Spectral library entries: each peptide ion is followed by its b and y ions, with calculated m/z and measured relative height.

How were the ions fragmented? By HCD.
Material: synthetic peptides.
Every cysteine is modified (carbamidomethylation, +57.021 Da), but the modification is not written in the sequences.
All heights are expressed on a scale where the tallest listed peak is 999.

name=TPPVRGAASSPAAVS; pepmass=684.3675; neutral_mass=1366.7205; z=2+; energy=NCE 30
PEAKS
mz: 106.05 h: 30 id: y1,
mz: 199.11 h: 300 id: b2,
mz: 205.12 h: 140 id: y2,
mz: 444.25 h: 140 id: y5,
mz: 462.75 h: 120 id: b10(2+),
mz: 511.27 h: 160 id: b11(2+),
mz: 546.79 h: 999 id: b12(2+),
mz: 551.33 h: 30 id: b5,
mz: 582.31 h: 929 id: b13(2+),
mz: 631.85 h: 150 id: b14(2+),
mz: 679.39 h: 60 id: b7,
mz: 750.43 h: 100 id: b8,
mz: 837.46 h: 100 id: b9,
mz: 924.49 h: 340 id: b10,
mz: 1092.58 h: 150 id: b12,
mz: 1163.62 h: 450 id: b13,
mz: 1169.63 h: 200 id: y13

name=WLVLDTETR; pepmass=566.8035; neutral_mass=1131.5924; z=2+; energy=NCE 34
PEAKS
mz: 175.12 h: 50 id: y1,
mz: 276.17 h: 170 id: y2,
mz: 300.17 h: 390 id: b2,
mz: 399.24 h: 60 id: b3,
mz: 405.21 h: 20 id: y3,
mz: 506.26 h: 300 id: y4,
mz: 621.28 h: 250 id: y5,
mz: 734.37 h: 539 id: y6,
mz: 833.44 h: 999 id: y7,
mz: 946.52 h: 260 id: y8

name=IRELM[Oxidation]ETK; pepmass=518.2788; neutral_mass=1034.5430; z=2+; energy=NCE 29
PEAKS
mz: 147.11 h: 959 id: y1,
mz: 248.16 h: 959 id: y2,
mz: 330.18 h: 100 id: b5(2+),
mz: 394.70 h: 260 id: b6(2+),
mz: 399.24 h: 110 id: b3,
mz: 445.23 h: 460 id: b7(2+),
mz: 461.74 h: 100 id: y7(2+),
mz: 512.32 h: 150 id: b4,
mz: 659.35 h: 340 id: b5,
mz: 766.37 h: 140 id: y6,
mz: 788.40 h: 999 id: b6,
mz: 889.44 h: 669 id: b7

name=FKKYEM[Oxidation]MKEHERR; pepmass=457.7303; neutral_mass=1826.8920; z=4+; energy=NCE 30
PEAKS
mz: 166.11 h: 233 id: y2(2+),
mz: 175.12 h: 233 id: y1,
mz: 276.17 h: 200 id: b2,
mz: 299.16 h: 266 id: y4(2+),
mz: 331.22 h: 100 id: y2,
mz: 348.69 h: 33 id: b5(2+),
mz: 363.69 h: 166 id: y5(2+),
mz: 378.18 h: 166 id: y8(3+),
mz: 427.73 h: 433 id: y6(2+),
mz: 475.55 h: 166 id: y10(3+),
mz: 493.25 h: 33 id: y7(2+),
mz: 518.25 h: 999 id: y11(3+),
mz: 551.93 h: 33 id: b12(3+),
mz: 560.95 h: 633 id: y12(3+),
mz: 566.77 h: 233 id: y8(2+),
mz: 631.29 h: 233 id: y9(2+),
mz: 696.37 h: 33 id: b5,
mz: 712.82 h: 433 id: y10(2+),
mz: 776.87 h: 100 id: y11(2+)

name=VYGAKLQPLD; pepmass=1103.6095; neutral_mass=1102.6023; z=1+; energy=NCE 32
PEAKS
mz: 247.13 h: 120 id: y2,
mz: 263.14 h: 230 id: b2,
mz: 320.16 h: 759 id: b3,
mz: 344.18 h: 240 id: y3,
mz: 391.20 h: 470 id: b4,
mz: 472.24 h: 50 id: y4,
mz: 519.29 h: 250 id: b5,
mz: 632.38 h: 999 id: b6,
mz: 713.42 h: 100 id: y6,
mz: 760.44 h: 889 id: b7,
mz: 970.57 h: 60 id: b9

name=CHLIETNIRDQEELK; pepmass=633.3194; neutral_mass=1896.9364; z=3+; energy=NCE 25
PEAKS
mz: 147.11 h: 100 id: y1,
mz: 260.20 h: 300 id: y2,
mz: 298.10 h: 500 id: b2,
mz: 411.18 h: 300 id: b3,
mz: 623.33 h: 100 id: y10(2+),
mz: 687.85 h: 200 id: y11(2+),
mz: 744.39 h: 599 id: y12(2+),
mz: 800.93 h: 999 id: y13(2+),
mz: 819.88 h: 400 id: b13(2+),
mz: 876.42 h: 200 id: b14(2+)

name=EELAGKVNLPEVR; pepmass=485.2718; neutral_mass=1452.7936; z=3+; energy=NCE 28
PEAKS
mz: 175.12 h: 40 id: y1,
mz: 250.65 h: 280 id: y4(2+),
mz: 259.09 h: 140 id: b2,
mz: 274.19 h: 200 id: y2,
mz: 307.19 h: 20 id: y5(2+),
mz: 372.18 h: 20 id: b3,
mz: 403.23 h: 70 id: y3,
mz: 477.79 h: 60 id: y8(2+),
mz: 500.28 h: 999 id: y4,
mz: 506.30 h: 490 id: y9(2+),
mz: 541.82 h: 699 id: y10(2+),
mz: 598.36 h: 460 id: y11(2+),
mz: 613.37 h: 80 id: y5,
mz: 662.88 h: 40 id: y12(2+),
mz: 727.40 h: 230 id: b7,
mz: 826.48 h: 170 id: y7,
mz: 841.44 h: 10 id: b8,
mz: 1011.59 h: 20 id: y9

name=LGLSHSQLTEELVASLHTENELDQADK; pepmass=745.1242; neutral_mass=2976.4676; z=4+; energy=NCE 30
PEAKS
mz: 147.11 h: 100 id: y1,
mz: 171.11 h: 50 id: b2,
mz: 262.14 h: 100 id: y2,
mz: 333.18 h: 100 id: y3,
mz: 362.19 h: 80 id: b7(2+),
mz: 371.23 h: 30 id: b4,
mz: 461.24 h: 170 id: y4,
mz: 469.26 h: 140 id: b9(2+),
mz: 508.29 h: 100 id: b5,
mz: 533.78 h: 130 id: b10(2+),
mz: 557.27 h: 20 id: y15(3+),
mz: 576.26 h: 120 id: y5,
mz: 595.32 h: 30 id: b6,
mz: 598.30 h: 320 id: b11(2+),
mz: 650.29 h: 340 id: y11(2+),
mz: 654.84 h: 30 id: b12(2+),
mz: 689.35 h: 130 id: y6,
mz: 706.84 h: 100 id: y12(2+),
mz: 723.38 h: 360 id: b7,
mz: 750.35 h: 300 id: y13(2+),
mz: 785.87 h: 999 id: y14(2+),
mz: 835.41 h: 779 id: y15(2+),
mz: 836.46 h: 350 id: b8,
mz: 891.95 h: 390 id: y16(2+),
mz: 932.43 h: 90 id: y8,
mz: 937.51 h: 130 id: b9,
mz: 955.47 h: 90 id: y26(3+),
mz: 956.47 h: 320 id: y17(2+),
mz: 1020.99 h: 200 id: y18(2+),
mz: 1061.47 h: 110 id: y9,
mz: 1066.55 h: 140 id: b10,
mz: 1071.51 h: 130 id: y19(2+),
mz: 1162.52 h: 320 id: y10,
mz: 1195.60 h: 320 id: b11,
mz: 1299.58 h: 180 id: y11,
mz: 1499.70 h: 40 id: y13